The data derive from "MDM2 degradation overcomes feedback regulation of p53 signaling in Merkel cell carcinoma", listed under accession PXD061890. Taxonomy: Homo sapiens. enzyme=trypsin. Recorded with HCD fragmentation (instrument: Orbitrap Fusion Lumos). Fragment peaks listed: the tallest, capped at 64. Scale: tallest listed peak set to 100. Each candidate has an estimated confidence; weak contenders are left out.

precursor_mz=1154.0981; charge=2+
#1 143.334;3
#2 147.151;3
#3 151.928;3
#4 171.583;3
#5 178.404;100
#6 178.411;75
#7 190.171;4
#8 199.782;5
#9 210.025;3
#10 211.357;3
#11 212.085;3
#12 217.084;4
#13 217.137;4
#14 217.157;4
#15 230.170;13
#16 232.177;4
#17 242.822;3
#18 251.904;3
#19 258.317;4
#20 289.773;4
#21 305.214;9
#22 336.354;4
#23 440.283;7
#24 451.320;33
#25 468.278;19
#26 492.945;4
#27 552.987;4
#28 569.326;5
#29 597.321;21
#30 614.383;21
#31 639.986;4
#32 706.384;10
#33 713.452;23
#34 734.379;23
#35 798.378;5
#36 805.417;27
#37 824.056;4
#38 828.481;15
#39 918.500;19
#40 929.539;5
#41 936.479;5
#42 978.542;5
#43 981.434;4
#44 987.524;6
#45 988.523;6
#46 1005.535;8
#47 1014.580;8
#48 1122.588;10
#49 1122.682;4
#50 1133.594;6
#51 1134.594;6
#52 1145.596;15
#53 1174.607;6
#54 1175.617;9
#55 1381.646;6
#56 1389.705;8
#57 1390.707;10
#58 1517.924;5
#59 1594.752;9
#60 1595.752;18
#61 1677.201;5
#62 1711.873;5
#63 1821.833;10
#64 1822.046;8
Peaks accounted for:
- y1 +K(+304.21), 451.320
- y2 +Y, 614.383
- y3 +V, 713.452
- y4 +D, 828.481
- y6 +SV, 1014.580
- y7 +C(+57.02), 1174.607
- y9 +SQ, 1389.705
- b1 +(+304.21)-Y, 468.278
- b2 +E, 597.321
- b3 +H, 734.379
- b4 +A, 805.417
- b5 +L, 918.500
- b6 +S, 1005.535
- b7 +Q, 1133.594
- b11, 1594.752
- b6-H2O, 987.524
- a1, 440.283
- a2, 569.326
- a3, 706.384
- p-NH3++, 1145.596
- whole tag, 305.214
- b6-H2O isotope, 988.523
- b7 isotope, 1134.594
- y7 isotope, 1175.617
- y9 isotope, 1390.707
Candidate sequences: {"(+304.21)-YEHALSQC(+57.02)SVDVYK(+304.21)": 0.99}
Elemental formula: C90[13C]14H161N21[15N]4O31S | Precursor mass error: -2.0 ppm | Share of listed intensity explained: 47% | Cleavages seen: 12 of 13 | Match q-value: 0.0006 | Source protein: Dynactin subunit 1 (DCTN1, Q14203) | Protein positions: 670-683 | Species: Homo sapiens | Neutral mass: 2306.182 Da